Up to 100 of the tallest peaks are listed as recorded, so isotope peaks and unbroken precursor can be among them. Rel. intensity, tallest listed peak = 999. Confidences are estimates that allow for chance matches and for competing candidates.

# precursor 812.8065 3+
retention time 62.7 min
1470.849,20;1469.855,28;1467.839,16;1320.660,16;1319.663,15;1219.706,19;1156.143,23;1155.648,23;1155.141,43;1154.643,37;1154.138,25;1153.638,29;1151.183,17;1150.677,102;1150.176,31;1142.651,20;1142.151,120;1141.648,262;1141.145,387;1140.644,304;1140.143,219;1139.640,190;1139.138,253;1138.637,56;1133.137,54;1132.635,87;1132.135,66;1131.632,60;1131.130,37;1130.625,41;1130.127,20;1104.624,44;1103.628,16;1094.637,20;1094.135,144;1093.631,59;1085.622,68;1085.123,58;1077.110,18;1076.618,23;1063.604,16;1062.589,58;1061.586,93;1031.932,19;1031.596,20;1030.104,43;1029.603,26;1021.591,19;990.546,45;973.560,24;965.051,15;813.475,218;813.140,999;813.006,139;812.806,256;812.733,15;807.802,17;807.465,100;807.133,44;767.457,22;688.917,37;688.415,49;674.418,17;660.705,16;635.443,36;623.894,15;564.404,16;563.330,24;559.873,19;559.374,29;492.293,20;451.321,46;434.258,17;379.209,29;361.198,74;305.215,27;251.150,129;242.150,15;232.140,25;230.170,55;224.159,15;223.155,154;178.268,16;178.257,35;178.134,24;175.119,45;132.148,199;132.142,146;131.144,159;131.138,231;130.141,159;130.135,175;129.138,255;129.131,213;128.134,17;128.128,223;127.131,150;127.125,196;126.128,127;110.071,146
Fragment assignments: 110.071 = H immonium; 126.128 = reporter ion; 127.125 = reporter ion; 127.131 = reporter ion; 128.128 = reporter ion; 128.134 = reporter ion; 129.131 = reporter ion; 129.138 = reporter ion; 130.135 = reporter ion; 130.141 = reporter ion; 131.138 = reporter ion; 131.144 = reporter ion; 132.142 = reporter ion; 132.148 = reporter ion; 175.119 = y1; 223.155 = a2; 224.159 = a2 iso1; 232.140 = y2; 242.150 = LQ internal; 251.150 = b2; 305.215 = tag ion; 361.198 = b3-H2O; 379.209 = b3; 492.293 = b4; 559.374 = y7++; 559.873 = y7++ iso1; 563.330 = b5; 623.894 = y8++; 688.415 = y9++; 688.917 = y9++ iso1; 807.133 = precursor-NH3+++; 807.465 = precursor-NH3+++ iso1; 807.802 = precursor-NH3+++ iso2; 812.806 = precursor+++; 1029.603 = y15++; 1030.104 = y15++ iso1; 1061.586 = b9; 1062.589 = b9 iso1; 1085.123 = y16-NH3++; 1085.622 = y16-NH3++ iso1; 1093.631 = y16++; 1094.135 = b16-H2O++; 1094.637 = b16-H2O++ iso1; 1150.176 = y17++; 1319.663 = b11; 1320.660 = b11 iso1
Proposed peptide: HLQLAIRNDEELNK[TMTpro]LLGR
Estimated probability: 99%
Modifications: a TMTpro tag on K14; Formula: C100[13C]7H183N31[15N]2O31; Calculated mass: 2435.3933 Da; Precursor mass error: +1.8 ppm; Share of listed intensity explained: 48%; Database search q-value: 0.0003; Observed mass: 2435.398 Da; Stretches of unproven order: I6-D9, L12-L16

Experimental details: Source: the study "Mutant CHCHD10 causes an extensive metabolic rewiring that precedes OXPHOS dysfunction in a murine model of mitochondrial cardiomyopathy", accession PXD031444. The sample under study is from Mus musculus. Conditions of this sample: material: heart. The protease used was trypsin. MS2 spectra: HCD, acquired on Orbitrap Fusion Lumos.